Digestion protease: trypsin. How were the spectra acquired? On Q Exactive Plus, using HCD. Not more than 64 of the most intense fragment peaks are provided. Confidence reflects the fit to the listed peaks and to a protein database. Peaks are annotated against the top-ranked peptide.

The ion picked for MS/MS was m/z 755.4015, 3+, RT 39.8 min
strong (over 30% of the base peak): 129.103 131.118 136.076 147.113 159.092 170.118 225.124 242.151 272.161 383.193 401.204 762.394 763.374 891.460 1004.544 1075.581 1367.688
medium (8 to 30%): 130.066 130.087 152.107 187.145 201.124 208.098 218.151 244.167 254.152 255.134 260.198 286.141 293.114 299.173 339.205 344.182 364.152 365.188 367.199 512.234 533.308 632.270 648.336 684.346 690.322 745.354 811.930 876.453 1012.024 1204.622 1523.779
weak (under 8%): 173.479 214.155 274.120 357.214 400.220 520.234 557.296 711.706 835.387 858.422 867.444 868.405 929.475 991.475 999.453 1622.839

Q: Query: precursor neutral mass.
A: First m/z − 1.00728, then × 3: 2263.183 Da.

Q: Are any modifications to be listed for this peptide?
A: Yes, namely hydroxyisobutyrylation on K4.

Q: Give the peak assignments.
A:
* 147.113 = y1+ +K
* 260.198 = y2+ +L
* 533.308 = y4+ +SW
* 648.336 = y5+ +D
* 891.460 = y7+ +KD
* 1004.544 = y8+ +L
* 1075.581 = y9+ +A
* 1204.622 = y10+ +E
* 1367.688 = y11+ +Y
* 684.346 = y11++
* 1523.779 = y13+ +GV
* 762.394 = y13++
* 1622.839 = y14+ +V
* 811.930 = y14++
* 876.453 = y15++ +E
* 1012.024 = y17++ +GK(+86.04)
* 242.151 = b2+ +LQ
* 299.173 = b3+ +G
* 129.103 = y1-H2O+
* 130.087 = y1-NH3+
* 745.354 = y6-H2O+
* 867.444 = y15-H2O++
* 225.124 = b2-NH3+
* 214.155 = a2+
* 244.167 = int GK(+86.04)-CO
* 272.161 = int GK(+86.04)
* 274.120 = int SW
* 286.141 = int EVG
* 293.114 = int YE
* 344.182 = int K(+86.04)E
* 357.214 = int LKD
* 364.152 = int YEA
* 383.193 = int GK(+86.04)E-H2O
* 400.220 = int QGK(+86.04)
* 401.204 = int GK(+86.04)E
* 136.076 = immonium Y
* 159.092 = immonium W

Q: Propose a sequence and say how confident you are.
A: LQGK(+86.04)EVGVYEALKDDSWLK, good, 90%